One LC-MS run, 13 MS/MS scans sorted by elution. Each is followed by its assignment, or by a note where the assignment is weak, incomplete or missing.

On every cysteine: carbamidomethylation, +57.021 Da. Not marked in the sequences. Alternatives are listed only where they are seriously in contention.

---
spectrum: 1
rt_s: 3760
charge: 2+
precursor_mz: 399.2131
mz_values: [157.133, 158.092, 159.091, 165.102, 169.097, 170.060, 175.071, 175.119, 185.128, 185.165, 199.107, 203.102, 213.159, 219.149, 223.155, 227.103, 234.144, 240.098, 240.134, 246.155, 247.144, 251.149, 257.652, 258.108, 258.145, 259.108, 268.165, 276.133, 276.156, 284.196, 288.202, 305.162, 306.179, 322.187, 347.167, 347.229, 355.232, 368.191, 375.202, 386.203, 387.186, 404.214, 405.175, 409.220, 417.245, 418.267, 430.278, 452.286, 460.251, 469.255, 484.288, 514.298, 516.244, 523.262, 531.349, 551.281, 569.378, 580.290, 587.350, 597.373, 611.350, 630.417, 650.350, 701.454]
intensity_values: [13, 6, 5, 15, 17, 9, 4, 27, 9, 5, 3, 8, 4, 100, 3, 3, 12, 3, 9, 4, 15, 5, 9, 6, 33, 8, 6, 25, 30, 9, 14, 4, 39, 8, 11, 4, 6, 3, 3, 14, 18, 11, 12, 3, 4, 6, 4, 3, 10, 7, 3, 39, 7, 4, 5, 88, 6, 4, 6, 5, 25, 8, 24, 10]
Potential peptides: {"FVAGFEK": "40%"}
Labelled peaks: 276.16 y(2)+; 551.28 y(5)+; 650.35 y(6)+; 247.14 b(2)+; 375.20 b(4)+; 258.15 y(2)-H2O+; 219.15 a(2)+; 276.13 internal AGF; 405.18 internal AGFE

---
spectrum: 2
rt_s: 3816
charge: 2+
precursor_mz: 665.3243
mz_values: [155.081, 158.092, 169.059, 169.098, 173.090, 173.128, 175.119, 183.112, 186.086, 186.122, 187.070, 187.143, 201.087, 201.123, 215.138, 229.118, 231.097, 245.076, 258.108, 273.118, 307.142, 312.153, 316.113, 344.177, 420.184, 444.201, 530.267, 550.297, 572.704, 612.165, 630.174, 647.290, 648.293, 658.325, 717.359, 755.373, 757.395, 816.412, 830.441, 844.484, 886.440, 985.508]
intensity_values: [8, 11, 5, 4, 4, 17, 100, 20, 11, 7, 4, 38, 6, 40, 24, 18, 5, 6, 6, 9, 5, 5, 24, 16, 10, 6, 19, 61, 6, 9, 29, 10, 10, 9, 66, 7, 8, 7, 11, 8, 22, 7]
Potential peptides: none found
Several fragments fit a peptide of similar m/z: TLEVEVQGPGSGR [z=2] - 175.12 y(1)+; 215.14 b(2)+; 530.27 y(6)+; 658.33 y(7)+; 757.40 y(8)+; 886.44 y(9)+; 985.51 y(10)+

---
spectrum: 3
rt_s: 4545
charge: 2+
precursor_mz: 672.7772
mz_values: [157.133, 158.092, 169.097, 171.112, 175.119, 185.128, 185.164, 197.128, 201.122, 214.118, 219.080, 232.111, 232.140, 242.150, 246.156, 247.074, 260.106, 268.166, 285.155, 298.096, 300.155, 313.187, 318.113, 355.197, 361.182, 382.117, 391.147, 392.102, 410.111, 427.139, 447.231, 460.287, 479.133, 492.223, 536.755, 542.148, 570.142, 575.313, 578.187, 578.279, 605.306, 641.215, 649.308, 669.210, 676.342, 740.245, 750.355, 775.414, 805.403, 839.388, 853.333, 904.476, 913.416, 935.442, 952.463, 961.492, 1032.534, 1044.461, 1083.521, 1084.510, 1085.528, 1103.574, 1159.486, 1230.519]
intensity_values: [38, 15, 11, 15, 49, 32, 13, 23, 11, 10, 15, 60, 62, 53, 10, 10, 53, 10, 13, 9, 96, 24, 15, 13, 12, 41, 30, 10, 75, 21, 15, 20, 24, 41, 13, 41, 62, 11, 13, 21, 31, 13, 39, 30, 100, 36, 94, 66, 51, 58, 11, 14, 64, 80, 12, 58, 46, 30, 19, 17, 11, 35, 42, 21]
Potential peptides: no confident match
Several fragments fit a peptide of similar m/z: IADMYTAMNSAR [z=2] - 175.12 y(1)+; 185.13 b(2)+; 246.16 y(2)+; 300.16 b(3)+; 447.23 y(4)+; 649.31 y(6)+; 750.36 y(7)+; 913.42 y(8)+; 1044.46 y(9)+; 1159.49 y(10)+; 1230.52 y(11)+

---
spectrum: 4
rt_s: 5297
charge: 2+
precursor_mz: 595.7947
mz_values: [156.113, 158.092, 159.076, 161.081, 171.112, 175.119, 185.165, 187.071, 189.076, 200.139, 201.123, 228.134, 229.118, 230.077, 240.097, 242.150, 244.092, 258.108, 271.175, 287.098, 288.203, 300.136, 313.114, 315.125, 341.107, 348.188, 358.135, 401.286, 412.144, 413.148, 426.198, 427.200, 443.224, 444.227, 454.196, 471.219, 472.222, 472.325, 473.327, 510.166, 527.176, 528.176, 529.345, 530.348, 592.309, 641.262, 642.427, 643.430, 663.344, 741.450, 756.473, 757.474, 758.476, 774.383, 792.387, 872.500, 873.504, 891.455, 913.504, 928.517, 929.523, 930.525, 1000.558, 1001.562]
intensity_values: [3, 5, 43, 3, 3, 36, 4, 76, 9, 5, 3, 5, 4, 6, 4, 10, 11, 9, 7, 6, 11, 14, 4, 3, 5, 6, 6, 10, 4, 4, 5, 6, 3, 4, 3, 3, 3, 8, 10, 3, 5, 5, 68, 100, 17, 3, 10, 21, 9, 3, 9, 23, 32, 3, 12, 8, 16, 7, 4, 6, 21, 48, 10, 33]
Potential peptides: no peptide assigned

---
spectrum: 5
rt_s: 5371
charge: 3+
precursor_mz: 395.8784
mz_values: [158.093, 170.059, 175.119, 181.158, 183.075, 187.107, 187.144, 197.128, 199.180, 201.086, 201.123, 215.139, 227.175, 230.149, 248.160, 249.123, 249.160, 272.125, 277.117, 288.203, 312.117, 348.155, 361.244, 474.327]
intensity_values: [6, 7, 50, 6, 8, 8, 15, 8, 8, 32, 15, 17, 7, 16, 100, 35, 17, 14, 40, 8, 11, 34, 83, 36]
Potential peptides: no confident match

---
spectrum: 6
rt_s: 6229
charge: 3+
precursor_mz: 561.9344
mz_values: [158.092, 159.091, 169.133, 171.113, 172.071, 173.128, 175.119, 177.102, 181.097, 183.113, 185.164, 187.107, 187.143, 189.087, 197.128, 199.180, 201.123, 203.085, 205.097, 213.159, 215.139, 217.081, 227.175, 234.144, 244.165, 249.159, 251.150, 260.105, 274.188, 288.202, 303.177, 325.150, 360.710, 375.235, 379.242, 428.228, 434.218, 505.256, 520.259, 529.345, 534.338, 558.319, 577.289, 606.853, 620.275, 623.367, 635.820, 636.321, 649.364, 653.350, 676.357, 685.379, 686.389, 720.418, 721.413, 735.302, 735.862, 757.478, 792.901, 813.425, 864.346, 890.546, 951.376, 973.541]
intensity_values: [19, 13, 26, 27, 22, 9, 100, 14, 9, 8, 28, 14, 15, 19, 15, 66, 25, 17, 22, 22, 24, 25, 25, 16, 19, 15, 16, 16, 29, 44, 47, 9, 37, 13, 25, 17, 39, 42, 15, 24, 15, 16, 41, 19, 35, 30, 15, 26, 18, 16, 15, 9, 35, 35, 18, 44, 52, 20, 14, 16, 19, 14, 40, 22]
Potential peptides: not identified

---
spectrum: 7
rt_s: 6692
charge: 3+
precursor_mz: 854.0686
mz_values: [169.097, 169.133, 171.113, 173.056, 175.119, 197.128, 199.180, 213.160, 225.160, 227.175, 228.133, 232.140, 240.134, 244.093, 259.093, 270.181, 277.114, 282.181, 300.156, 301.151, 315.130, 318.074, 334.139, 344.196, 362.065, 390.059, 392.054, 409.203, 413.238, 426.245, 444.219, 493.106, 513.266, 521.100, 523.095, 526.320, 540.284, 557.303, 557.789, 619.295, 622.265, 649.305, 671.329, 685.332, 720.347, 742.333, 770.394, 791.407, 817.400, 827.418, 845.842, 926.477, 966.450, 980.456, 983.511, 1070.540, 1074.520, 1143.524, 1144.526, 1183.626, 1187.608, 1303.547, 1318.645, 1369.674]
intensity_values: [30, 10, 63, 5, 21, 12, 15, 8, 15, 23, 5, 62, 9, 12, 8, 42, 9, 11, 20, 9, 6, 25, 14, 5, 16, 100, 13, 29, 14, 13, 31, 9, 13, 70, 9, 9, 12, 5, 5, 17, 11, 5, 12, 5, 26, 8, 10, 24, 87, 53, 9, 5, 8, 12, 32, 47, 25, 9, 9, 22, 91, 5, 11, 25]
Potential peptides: unassigned

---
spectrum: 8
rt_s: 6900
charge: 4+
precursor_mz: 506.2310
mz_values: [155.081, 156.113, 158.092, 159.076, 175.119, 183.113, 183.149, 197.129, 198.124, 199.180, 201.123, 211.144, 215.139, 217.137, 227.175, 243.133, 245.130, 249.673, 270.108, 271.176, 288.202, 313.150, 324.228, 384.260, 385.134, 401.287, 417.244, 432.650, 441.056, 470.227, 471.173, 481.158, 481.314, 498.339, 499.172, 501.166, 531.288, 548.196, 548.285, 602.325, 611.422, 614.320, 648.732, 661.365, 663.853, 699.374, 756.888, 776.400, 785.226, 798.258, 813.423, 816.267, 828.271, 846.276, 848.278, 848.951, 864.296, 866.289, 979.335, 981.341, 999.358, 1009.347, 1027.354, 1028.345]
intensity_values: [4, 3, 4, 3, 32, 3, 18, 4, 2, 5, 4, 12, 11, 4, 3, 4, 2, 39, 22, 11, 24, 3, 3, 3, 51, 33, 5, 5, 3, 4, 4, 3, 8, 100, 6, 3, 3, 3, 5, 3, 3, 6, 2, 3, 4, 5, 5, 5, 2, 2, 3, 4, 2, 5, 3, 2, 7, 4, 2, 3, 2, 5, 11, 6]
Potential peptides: unknown

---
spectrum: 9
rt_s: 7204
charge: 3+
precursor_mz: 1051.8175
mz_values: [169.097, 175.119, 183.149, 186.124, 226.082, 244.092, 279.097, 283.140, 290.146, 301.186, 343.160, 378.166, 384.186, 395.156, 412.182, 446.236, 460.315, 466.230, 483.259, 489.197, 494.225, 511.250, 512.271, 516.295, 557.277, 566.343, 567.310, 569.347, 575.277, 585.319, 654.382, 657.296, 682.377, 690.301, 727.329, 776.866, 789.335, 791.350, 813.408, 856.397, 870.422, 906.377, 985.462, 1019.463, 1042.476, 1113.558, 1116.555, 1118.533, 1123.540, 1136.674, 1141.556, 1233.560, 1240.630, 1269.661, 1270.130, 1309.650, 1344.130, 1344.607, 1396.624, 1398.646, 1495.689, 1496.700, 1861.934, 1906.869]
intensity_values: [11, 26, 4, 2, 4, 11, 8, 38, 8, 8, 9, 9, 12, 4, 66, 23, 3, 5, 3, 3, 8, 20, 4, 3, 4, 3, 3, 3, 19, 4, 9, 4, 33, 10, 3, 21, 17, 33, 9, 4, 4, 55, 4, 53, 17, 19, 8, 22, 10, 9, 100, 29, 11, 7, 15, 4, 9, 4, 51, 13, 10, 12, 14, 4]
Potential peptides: not identified

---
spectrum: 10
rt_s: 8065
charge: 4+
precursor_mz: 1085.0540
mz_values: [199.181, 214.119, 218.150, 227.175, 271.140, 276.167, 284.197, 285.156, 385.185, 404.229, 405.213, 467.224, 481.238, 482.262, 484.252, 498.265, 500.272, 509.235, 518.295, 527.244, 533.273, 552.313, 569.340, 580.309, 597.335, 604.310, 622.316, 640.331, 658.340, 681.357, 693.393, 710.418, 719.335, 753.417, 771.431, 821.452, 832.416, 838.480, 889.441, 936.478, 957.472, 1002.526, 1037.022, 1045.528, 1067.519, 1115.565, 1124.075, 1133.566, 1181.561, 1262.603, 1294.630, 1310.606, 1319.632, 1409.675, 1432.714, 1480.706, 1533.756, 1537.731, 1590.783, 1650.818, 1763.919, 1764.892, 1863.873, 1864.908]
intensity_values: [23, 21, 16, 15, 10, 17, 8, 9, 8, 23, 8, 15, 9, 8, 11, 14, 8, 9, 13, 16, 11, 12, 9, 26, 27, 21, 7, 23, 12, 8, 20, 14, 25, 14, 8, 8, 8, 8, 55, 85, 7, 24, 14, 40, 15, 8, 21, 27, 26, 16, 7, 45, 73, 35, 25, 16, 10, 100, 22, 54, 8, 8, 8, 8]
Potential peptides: none found

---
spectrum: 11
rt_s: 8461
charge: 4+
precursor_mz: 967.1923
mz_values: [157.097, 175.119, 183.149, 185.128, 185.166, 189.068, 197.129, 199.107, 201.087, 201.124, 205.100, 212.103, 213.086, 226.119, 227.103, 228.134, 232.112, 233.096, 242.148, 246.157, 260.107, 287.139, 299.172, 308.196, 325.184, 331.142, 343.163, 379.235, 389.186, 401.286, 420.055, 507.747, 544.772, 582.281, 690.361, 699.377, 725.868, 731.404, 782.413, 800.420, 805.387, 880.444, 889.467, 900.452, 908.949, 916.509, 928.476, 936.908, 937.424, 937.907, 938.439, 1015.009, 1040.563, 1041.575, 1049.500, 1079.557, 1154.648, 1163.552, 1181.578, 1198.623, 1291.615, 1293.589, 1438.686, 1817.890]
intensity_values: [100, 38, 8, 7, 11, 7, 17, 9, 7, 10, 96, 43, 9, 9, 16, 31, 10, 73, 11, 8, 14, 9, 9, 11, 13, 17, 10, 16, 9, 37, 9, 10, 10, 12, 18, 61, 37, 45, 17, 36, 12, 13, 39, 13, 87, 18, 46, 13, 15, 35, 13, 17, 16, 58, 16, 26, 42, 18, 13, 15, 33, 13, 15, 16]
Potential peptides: unknown

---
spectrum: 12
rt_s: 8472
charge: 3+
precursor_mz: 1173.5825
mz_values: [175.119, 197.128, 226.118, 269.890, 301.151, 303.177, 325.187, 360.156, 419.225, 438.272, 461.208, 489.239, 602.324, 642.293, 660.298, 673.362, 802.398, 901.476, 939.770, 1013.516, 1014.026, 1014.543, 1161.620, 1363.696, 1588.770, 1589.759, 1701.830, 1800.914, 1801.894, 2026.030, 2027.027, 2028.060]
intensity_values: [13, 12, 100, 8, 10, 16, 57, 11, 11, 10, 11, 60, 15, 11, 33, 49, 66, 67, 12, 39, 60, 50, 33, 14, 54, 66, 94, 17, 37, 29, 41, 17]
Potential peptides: unassigned

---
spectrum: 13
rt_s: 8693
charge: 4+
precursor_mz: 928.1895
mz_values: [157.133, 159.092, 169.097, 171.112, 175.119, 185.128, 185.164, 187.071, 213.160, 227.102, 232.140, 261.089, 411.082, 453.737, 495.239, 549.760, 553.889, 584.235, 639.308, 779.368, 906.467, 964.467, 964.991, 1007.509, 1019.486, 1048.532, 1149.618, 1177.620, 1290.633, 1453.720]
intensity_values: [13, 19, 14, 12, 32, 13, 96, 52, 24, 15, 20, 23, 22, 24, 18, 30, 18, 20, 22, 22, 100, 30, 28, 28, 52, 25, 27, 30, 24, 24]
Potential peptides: no reliable match

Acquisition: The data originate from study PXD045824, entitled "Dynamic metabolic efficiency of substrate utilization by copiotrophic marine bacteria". The study covers Alteromonas macleodii and Ruegeria pomeroyi DSS-3. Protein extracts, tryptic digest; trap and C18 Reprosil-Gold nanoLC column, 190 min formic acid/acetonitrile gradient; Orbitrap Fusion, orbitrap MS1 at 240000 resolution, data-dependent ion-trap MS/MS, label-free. Recorded for this sample: strain: DSS-3; material: cells; medium: acetate. Protease for the digest: trypsin. Source instrument: Orbitrap Fusion.